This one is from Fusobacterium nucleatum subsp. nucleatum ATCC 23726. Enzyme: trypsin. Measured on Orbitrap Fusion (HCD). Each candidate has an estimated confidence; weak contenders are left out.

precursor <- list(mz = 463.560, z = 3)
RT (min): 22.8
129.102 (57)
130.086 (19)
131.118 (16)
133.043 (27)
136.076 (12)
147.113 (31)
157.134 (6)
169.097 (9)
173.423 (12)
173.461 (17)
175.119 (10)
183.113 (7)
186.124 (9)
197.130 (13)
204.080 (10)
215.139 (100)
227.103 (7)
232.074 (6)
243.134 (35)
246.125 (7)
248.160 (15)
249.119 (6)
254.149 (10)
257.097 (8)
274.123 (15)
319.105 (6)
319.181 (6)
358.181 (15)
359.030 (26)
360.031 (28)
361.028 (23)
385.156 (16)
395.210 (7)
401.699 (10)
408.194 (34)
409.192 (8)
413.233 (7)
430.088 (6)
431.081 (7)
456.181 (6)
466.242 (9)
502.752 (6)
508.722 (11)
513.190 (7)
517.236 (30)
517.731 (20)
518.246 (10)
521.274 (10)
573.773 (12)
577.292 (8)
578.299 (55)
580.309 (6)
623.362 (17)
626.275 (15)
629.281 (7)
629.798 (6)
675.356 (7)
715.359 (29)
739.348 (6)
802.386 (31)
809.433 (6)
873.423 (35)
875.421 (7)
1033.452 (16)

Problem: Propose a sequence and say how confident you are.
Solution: LELC[+57.0215]ASHGIC[+57.0215]TK
How sure: 99%

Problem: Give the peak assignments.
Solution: y1-18 = 129.102 | y1-17 = 130.086 | imm(C(cam)) = 133.043 | y1 = 147.113 | int(C[+57.0215]A-28) = 204.080 | a2 = 215.139 | int(C[+57.0215]A) = 232.074 | b2 = 243.134 | int(LC[+57.0215]-28) = 246.125 | y2 = 248.160 | int(LC[+57.0215]) = 274.123 | int(C[+57.0215]AS) = 319.105 | y6^2 = 358.181 | y7^2 = 401.699 | y3 = 408.194 | y9-17^2 = 508.722 | y9^2 = 517.236 | y4 = 521.274 | y10^2 = 573.773 | y5 = 578.299 | y11-18^2 = 629.281 | y6 = 715.359 | y7 = 802.386 | y8 = 873.423 | y9 = 1033.452

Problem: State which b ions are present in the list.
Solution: b2.

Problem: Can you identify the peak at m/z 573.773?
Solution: The peak at m/z 573.773 comes from y10^2, that is, the last 10 residues (LCASHGICTK), charge 2+.